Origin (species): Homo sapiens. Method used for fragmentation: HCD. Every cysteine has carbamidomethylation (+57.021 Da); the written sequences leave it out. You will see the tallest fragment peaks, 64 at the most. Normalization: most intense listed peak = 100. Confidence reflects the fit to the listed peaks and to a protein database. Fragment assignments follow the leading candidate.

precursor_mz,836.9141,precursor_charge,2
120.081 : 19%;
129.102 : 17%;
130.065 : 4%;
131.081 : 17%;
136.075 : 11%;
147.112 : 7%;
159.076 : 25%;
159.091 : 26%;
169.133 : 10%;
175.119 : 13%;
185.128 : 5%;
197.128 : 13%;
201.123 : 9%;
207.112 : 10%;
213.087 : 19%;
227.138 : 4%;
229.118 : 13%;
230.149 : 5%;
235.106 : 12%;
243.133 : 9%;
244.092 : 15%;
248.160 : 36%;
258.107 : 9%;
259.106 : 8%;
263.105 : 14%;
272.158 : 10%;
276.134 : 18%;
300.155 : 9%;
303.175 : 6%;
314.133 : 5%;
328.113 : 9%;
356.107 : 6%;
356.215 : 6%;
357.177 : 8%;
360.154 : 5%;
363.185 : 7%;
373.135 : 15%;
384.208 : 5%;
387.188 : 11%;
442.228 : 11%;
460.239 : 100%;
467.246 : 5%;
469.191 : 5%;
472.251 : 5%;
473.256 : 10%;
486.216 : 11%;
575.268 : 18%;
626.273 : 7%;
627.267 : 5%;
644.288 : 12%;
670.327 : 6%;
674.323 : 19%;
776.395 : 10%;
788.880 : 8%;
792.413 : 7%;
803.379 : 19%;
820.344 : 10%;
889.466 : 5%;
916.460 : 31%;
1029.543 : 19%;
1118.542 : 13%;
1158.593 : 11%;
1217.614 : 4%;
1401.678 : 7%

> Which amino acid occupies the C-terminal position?
Lysine, K.

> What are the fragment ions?
129.102 = y1-H2O, 131.081 = a2, 147.112 = y1, 159.076 = b2, 185.128 = internal-AL, 201.123 = internal-LD-CO, 213.087 = internal-DP, 229.118 = internal-LD, 230.149 = y2-H2O, 243.133 = internal-EI, 244.092 = internal-DQ, 248.160 = y2, 258.107 = internal-QE, 272.158 = b3, 300.155 = internal-ALD, 314.133 = internal-PDT, 328.113 = internal-DPD, 356.215 = internal-EII, 357.177 = internal-LDQ, 363.185 = y3, 373.135 = internal-DQE, 387.188 = b4, 442.228 = y4-H2O, 460.239 = y4, 486.216 = internal-LDQE, 575.268 = y5, 626.273 = b6-H2O, 627.267 = b6-NH3, 644.288 = b6, 674.323 = y6, 803.379 = y7, 916.460 = y8, 1029.543 = y9, 1158.593 = y10, 1401.678 = y12

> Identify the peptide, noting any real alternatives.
{"SALDQEIIEVDPDTK": 0.99}

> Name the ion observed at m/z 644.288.
m/z: 644.288 | Ion: b6 | Description: the first 6 residues (SALDQE), charge 1+

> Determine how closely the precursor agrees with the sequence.
The m/z calculates to 836.9174, so the error is -4.0 ppm.